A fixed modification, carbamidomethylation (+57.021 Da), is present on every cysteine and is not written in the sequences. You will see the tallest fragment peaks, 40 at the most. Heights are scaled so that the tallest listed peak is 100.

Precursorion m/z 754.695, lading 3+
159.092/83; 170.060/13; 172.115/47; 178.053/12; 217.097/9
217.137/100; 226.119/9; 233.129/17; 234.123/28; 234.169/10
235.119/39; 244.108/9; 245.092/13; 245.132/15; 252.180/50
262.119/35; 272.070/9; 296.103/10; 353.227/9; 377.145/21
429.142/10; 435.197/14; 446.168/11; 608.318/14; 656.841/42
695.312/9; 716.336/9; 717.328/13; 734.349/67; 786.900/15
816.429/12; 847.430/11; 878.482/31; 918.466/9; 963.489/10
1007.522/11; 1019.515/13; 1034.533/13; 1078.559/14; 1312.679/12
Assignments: imm W (159.092), a(2) (217.137), PQ internal (226.119), y(2)-H2O (234.169), PH internal (235.119), WG internal (244.108), b(2) (245.132), y(2) (252.180), y(3) (353.227), PHAE internal (435.197), WGSD internal (446.168), y(11)^2 (608.318), y(12)^2 (656.841), PYPHAE internal (695.312), y(14)^2 (786.900), y(8) (878.482), y(9) (1007.522), y(10) (1078.559), y(12) (1312.679)
Peptide: MLWGSDPYPHAEPQQATTPK(+8.01) (90%)
Mods: a heavy SILAC label on K20
Theoretical neutral mass: 2261.0667 Da
Intensity explained: 57%
Cleavages seen: 9 of 19
Protein's organism: Homo sapiens
Precursor neutral mass: 2261.063 Da
Stretches of unproven order: M1-L2, W3-D6, P7-Y8, P13-T17, P19-K20

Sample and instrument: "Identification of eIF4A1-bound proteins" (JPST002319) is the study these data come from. The sample is from Homo sapiens. Recorded for this sample: strain: HEK293; material: cells; extract: streptavidin pulldown; silac mix: light naive cells vs heavy SBP-tagged eIF4A1-expressing cells. The digesting enzyme was trypsin. Which instrument? Q Exactive.